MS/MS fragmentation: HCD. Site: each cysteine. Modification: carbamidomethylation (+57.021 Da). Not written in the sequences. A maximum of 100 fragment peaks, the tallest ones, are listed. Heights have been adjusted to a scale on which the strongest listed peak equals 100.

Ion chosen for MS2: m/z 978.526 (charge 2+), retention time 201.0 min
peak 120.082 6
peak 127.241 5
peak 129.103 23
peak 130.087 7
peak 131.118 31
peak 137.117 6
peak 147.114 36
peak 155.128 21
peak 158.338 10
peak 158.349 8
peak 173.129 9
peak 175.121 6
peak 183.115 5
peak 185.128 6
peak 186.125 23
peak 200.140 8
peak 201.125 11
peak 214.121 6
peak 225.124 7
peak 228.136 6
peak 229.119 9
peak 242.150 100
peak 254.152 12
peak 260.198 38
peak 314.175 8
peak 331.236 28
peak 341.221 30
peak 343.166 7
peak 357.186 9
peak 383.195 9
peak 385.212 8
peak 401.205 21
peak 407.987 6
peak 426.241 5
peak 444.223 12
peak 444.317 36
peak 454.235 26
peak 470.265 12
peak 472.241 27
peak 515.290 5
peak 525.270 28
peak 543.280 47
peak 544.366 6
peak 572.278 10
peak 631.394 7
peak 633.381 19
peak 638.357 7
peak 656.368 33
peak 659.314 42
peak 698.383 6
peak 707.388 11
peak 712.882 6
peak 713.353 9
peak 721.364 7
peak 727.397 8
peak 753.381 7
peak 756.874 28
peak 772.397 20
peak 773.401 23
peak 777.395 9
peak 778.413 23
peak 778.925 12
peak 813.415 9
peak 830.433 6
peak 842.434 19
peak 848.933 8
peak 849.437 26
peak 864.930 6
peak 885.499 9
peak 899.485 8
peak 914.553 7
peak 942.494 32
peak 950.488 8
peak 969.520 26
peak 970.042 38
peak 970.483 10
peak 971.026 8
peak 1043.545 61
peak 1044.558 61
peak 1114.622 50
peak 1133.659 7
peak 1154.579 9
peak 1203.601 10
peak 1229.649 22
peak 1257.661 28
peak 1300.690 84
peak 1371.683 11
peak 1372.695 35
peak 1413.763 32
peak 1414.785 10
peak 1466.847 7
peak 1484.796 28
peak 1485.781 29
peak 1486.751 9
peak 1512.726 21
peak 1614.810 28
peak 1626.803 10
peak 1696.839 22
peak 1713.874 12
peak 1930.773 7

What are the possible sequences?
ASLEAAIADAEQRGELAIK
Assignment confidence: 0.90
Runners-up: none found

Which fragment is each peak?
147.114 is y1 | 260.198 is y2 | 331.236 is y3 | 444.317 is y4 | 914.553 is y8 | 1114.622 is y10 | 1229.649 is y11 | 1300.690 is y12 | 1413.763 is y13 | 707.388 is y13^2 | 1484.796 is y14 | 778.413 is y15^2 | 899.485 is y17^2 | 401.205 is b4 | 472.241 is b5 | 543.280 is b6 | 656.368 is b7 | 727.397 is b8 | 842.434 is b9 | 1512.726 is b15 | 756.874 is b15^2 | 813.415 is b16^2 | 1696.839 is b17 | 848.933 is b17^2 | 129.103 is y1-18 | 130.087 is y1-17 | 698.383 is y13-18^2 | 254.152 is b3-18 | 383.195 is b4-18 | 454.235 is b5-18 | 525.270 is b6-18 | 638.357 is b7-18 | 969.520 is parent-18^2 | 173.129 is int SL-28 | 183.115 is int SL-18 | 185.128 is int AI | 201.125 is int SL | 385.212 is int LEAA

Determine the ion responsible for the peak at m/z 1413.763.
m/z 1413.763 = y13; the last 13 residues (IADAEQRGELAIK), charge 1+.

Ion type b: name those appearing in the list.
b4, b5, b6, b7, b8, b9, b15, b16 and b17.